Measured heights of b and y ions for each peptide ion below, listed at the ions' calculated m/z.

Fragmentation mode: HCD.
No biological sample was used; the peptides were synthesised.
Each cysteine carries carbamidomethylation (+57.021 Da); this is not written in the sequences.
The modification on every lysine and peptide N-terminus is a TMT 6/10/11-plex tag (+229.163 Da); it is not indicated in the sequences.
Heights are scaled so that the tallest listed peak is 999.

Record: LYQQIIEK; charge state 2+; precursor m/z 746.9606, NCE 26
343.254 (999) b1
376.276 (949) y1
505.318 (509) y2
506.318 (729) b2
618.402 (689) y3
634.376 (599) b3
731.486 (450) y4
762.435 (500) b4
859.545 (460) y5
875.519 (609) b5
987.604 (450) y6
988.603 (659) b6
1117.646 (440) b7
1150.667 (899) y7

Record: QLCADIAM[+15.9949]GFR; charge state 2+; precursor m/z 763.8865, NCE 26
175.119 (333) y1
358.229 (500) b1
471.313 (166) b2
710.365 (500) y6
817.408 (999) b5
1001.529 (166) b7
1169.544 (166) y10

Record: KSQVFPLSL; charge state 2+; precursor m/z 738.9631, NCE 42
132.102 (39) y1
219.134 (118) y2
332.218 (26) y3
429.271 (79) y4
451.297 (999) b4 2+
524.831 (921) b5 2+
573.358 (118) b6 2+
576.339 (13) y5
587.428 (131) b1
629.900 (53) b7 2+
674.460 (105) b2
802.519 (381) b3
901.587 (250) b4
1048.656 (118) b5

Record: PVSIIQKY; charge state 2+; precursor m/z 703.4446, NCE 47
327.223 (50) b1
426.291 (430) b2
513.323 (999) b3
539.339 (240) y2
540.337 (40) y7 2+
626.407 (400) b4
667.398 (190) y3
739.492 (190) b5
780.482 (160) y4
867.550 (80) b6
893.566 (50) y5
980.598 (70) y6
1079.666 (10) y7